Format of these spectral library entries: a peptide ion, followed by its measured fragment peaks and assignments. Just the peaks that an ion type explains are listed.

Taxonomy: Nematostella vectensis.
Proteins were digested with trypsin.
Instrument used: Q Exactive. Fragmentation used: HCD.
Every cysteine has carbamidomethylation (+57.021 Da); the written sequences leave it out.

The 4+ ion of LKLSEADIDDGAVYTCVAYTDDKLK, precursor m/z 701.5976
201.123 39 internal LS
228.134 16 internal GAV
229.118 13 internal DI
242.187 34 b_2
244.093 25 internal DGA
359.119 16 internal DDGA
657.320 43 y_11²⁺
719.395 43 y_6
737.354 42 b_14-NH3²⁺
738.855 84 y_12²⁺
757.412 100 b_7
788.391 61 y_13²⁺
852.414 35 y_15²⁺
876.419 16 b_16²⁺
953.494 89 y_8
967.446 31 y_17²⁺
1052.557 33 y_9
1212.594 45 y_10
1228.612 29 b_12
1313.643 37 y_11
1476.704 44 y_12
Chance of being right: 0.99

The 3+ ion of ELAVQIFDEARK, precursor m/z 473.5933
101.071 13 immonium Q
120.081 100 immonium F
129.102 26 y_1-H2O
130.086 9 y_1-NH3
147.113 17 y_1
215.139 28 a_2
225.123 9 b_2-H2O
296.158 8 b_3-H2O
299.171 19 internal AVQ
374.251 10 y_3
383.198 16 y_6²⁺
439.740 21 y_7²⁺
494.764 33 y_8-H2O²⁺
495.258 62 y_8-NH3²⁺
503.293 15 y_4
503.768 18 y_8²⁺
553.306 12 y_9²⁺
588.820 16 y_10²⁺
618.318 20 y_5
765.388 48 y_6
878.472 18 y_7
Chance of being right: 0.99